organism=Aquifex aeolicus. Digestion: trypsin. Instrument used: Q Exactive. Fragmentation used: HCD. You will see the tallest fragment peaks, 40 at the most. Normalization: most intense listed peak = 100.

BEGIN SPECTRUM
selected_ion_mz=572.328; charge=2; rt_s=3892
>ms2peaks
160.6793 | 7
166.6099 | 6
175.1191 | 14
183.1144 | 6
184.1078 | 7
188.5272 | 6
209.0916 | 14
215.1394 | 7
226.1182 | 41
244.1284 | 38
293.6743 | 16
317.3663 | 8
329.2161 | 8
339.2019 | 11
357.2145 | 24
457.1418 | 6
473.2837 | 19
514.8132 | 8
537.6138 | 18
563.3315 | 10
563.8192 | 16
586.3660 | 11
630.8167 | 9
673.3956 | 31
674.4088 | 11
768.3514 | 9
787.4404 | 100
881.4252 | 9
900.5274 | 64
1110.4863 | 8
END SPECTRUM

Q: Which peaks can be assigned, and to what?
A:
175.1191	y1 +R
473.2837	y4 +LNA
586.3660	y5 +L
673.3956	y6 +S
787.4404	y7 +N
900.5274	y8 +I
514.8132	y9^2 +K
244.1284	b2 +DK
357.2145	b3 +I
226.1182	b2-18
339.2019	b3-18
329.2161	a3
563.3315	parent-18^2
563.8192	parent-17^2

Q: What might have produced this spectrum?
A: DKINSLLNAR, probability 0.99

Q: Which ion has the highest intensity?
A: Ion: y7. m/z: 787.4404. Corresponds to the last 7 residues (NSLLNAR), charge 1+.

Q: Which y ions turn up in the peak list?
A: y1, y4, y5, y6, y7, y8 and y9.